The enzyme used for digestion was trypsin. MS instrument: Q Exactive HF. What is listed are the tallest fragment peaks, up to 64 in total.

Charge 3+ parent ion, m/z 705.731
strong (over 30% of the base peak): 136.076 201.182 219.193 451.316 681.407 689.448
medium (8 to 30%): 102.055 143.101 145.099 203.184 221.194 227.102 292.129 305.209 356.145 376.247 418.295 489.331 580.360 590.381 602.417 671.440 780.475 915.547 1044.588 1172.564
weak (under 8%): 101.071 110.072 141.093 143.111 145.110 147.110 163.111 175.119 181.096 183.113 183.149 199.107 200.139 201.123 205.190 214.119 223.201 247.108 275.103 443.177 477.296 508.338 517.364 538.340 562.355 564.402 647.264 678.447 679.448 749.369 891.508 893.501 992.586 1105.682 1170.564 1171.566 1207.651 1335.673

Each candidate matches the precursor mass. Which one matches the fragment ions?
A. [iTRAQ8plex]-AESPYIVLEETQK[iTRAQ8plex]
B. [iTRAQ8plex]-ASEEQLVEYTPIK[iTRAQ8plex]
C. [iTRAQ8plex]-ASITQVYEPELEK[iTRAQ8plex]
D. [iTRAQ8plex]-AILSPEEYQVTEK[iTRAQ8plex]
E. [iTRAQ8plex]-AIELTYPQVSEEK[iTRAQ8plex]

Option D.

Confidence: 0.99
Peak annotations:
  101.071 immonium Q
  102.055 immonium E
  136.076 immonium Y
  183.113 int(LS-H2O)
  199.107 int(PE-CO)
  201.123 int(LS)
  227.102 int(PE)
  292.129 int(YQ)
  356.145 int(PEE)
  376.247 b1
  443.177 int(SPEE)
  451.316 y1
  489.331 b2
  562.355 y2-H2O
  580.360 y2
  602.417 b3
  647.264 int(PEEYQ)
  671.440 b4-H2O
  681.407 y3
  689.448 b4
  780.475 y4
  891.508 y5-NH3
  915.547 b6
  1044.588 b7
  1207.651 b8